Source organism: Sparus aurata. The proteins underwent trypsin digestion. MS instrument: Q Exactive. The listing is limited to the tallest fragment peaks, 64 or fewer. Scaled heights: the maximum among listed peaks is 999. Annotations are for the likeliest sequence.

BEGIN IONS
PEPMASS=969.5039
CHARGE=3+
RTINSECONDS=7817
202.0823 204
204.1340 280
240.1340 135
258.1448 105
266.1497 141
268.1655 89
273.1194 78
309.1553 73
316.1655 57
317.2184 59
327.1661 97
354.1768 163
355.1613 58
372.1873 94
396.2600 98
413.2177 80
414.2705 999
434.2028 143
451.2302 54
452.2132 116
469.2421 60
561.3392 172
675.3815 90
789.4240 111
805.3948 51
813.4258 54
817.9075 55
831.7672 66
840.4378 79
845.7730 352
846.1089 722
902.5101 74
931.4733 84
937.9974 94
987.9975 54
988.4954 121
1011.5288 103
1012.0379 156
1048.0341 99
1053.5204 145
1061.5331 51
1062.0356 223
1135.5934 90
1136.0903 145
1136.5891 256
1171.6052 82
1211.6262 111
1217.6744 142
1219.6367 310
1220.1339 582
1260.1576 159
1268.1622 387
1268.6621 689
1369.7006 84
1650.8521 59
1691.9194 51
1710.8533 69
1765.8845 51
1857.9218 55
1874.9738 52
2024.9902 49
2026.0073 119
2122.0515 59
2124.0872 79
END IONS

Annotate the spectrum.
204.1340 y2, 317.2184 y3, 414.2705 y4, 561.3392 y5, 675.3815 y6, 789.4240 y7, 902.5101 y8, 1217.6744 y11, 1874.9738 y17, 937.9974 y17++, 1011.5288 y18++, 1135.5934 y20++, 1219.6367 y22++, 1268.1622 y23++, 258.1448 b3, 372.1873 b4, 469.2421 b5, 1857.9218 b18, 396.2600 y4-H2O, 240.1340 b3-H2O, 354.1768 b4-H2O, 355.1613 b4-NH3, 451.2302 b5-H2O, 452.2132 b5-NH3, 202.0823 internal-SN, 266.1497 internal-PPA, 268.1655 internal-PLG, 273.1194 internal-ASN, 309.1553 internal-NPP, 316.1655 internal-PAF, 413.2177 internal-PPAF, 434.2028 internal-TFGQ, 1012.0379 y18++ M+1, 1136.0903 y20++ M+1, 1136.5891 y20++ M+2, 1220.1339 y22++ M+1, 1268.6621 y23++ M+1

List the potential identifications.
VASNPPAFTFGQTNRTPAFLNNFPLGK
Estimated confidence: 0.99